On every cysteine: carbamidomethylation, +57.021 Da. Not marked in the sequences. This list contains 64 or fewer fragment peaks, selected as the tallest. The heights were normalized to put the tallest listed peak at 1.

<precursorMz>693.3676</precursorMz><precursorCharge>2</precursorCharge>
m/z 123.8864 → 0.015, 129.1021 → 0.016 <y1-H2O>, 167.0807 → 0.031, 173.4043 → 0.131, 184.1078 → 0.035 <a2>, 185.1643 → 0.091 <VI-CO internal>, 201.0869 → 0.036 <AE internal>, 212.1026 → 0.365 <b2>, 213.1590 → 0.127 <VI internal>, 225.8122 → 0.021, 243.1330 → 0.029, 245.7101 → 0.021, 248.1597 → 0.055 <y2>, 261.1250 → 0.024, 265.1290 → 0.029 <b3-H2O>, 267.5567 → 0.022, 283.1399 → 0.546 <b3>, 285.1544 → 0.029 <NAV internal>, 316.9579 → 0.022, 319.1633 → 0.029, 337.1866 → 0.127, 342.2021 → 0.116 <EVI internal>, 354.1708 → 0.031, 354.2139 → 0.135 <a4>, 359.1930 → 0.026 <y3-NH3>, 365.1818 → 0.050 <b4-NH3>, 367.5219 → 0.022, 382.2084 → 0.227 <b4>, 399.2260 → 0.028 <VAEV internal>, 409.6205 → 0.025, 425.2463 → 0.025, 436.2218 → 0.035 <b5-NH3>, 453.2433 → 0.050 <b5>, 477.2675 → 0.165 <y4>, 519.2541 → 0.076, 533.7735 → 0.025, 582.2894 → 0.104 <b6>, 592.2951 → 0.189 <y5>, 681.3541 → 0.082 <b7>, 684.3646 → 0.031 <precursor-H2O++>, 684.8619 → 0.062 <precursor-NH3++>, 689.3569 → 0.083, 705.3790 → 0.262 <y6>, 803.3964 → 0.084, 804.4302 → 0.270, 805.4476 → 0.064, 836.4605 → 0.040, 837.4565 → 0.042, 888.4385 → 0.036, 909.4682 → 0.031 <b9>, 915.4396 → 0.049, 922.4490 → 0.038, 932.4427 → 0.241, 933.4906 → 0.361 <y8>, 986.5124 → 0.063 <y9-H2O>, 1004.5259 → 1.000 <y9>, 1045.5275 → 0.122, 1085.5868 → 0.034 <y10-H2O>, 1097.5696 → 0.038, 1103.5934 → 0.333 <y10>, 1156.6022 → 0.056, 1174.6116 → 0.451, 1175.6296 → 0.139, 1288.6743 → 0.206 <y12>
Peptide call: PNAVAEVIDTQTK
Confidence: 99%
Modified residues: none
Molecular formula: C59H100N16O22
Theoretical neutral mass: 1384.7198 Da
Bond coverage: 10 of 12
Protein's organism: Ferrimicrobium acidiphilum
Observed mass: 1384.721 Da
Specificity: one end was not made by the enzyme
Order taken from the database: T10-Q11, T12-K13

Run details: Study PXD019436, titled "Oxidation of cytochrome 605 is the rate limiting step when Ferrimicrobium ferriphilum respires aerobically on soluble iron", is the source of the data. Sample origin: Ferrimicrobium acidiphilum DSM 19497. Sample details: strain: DSM 19497; material: cells. Proteolysis: trypsin. Fragment spectra were generated by HCD and measured on Orbitrap Fusion.